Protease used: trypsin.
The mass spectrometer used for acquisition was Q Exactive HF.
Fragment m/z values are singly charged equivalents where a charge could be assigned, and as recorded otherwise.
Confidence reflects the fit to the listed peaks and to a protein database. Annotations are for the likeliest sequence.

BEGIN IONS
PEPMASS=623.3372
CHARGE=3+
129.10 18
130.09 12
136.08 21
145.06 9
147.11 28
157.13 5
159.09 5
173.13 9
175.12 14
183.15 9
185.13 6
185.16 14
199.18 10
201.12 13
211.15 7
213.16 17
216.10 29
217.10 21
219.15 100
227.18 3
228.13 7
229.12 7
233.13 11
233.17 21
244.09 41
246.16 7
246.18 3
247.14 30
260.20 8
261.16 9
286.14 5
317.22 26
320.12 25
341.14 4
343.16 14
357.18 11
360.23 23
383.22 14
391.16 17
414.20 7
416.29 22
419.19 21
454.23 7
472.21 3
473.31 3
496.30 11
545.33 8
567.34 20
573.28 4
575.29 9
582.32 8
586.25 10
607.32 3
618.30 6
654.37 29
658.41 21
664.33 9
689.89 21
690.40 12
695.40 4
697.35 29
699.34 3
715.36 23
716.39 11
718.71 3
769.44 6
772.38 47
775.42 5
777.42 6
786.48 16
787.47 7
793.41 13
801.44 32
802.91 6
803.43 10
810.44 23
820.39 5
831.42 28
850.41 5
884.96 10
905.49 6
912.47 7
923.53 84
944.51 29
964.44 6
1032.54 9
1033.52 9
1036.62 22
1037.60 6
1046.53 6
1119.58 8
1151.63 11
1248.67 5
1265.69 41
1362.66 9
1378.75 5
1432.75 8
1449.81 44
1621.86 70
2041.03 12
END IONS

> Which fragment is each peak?
219.15 = a2; 923.53 = y8; 1621.86 = y14; 1449.81 = y13; 1265.69 = y11; 247.14 = b2; 147.11 = y1; 317.22 = y3; 416.29 = y4; 1036.62 = y9; 689.89 = y12(2+); 658.41 = y6; 419.19 = b3; 129.10 = y1-18; 391.16 = int(FD(+57.02)A); 786.48 = y7; 343.16 = int(LND); 130.09 = y1-17; 1151.63 = y10; 357.18 = int(D(+57.02)AL); 884.96 = y15(2+); 545.33 = y5; 260.20 = y2; 414.20 = int(ALND); 802.91 = y14-17(2+); 769.44 = y7-17; 286.14 = int(EVG); 1248.67 = y11-17; 699.34 = b6-18

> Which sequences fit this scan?
VFD(+57.02)ALNDIHQLEVGIK
Reliability: 0.90

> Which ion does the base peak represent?
The signal at m/z 219.15 is annotated a2: the first 2 residues (VF), charge 1+, minus CO.

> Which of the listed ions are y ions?
y1, y2, y3, y4, y5, y6, y7, y8, y9, y10, y11, y12, y13, y14 and y15.

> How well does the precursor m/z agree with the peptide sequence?
Calc. m/z 623.3353, error +3.1 ppm.